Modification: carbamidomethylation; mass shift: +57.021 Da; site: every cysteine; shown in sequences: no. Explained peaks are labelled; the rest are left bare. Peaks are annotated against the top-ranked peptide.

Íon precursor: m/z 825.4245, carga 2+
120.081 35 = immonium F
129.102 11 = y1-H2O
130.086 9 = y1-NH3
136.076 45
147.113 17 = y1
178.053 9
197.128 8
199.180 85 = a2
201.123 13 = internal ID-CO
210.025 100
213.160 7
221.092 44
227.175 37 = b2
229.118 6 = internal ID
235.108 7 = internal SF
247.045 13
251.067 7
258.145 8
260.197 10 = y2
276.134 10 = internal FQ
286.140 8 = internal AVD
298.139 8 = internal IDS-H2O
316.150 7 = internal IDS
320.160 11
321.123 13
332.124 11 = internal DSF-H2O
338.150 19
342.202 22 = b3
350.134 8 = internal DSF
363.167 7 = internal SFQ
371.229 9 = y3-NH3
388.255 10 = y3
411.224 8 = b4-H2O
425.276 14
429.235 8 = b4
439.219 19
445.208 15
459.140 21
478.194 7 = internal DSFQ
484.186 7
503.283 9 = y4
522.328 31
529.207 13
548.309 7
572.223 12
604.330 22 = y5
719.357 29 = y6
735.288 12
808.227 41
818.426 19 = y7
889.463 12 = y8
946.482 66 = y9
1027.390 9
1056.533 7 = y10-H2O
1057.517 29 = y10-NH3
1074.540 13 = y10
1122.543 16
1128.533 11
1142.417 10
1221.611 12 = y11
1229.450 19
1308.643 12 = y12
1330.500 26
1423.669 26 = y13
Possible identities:
- IIDSFQGAVDTDQLK, 0.99
Modifications: none | Calculated mass: 1648.8308 Da | Bond coverage: 13 of 14 | Source protein: Thioredoxin domain-containing protein (PLOB_00050115, A0ABN8Q0F0) | Neutral mass: 1648.834 Da | Stretches of unproven order: none

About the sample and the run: The sample was prepared from Porites lobata. Sample details: material: coral fragment; extract: host S9 post-mitochondrial protein fraction, tryptic digest. The digest was prepared with trypsin. Mass spectrometer Q Exactive, fragmentation HCD.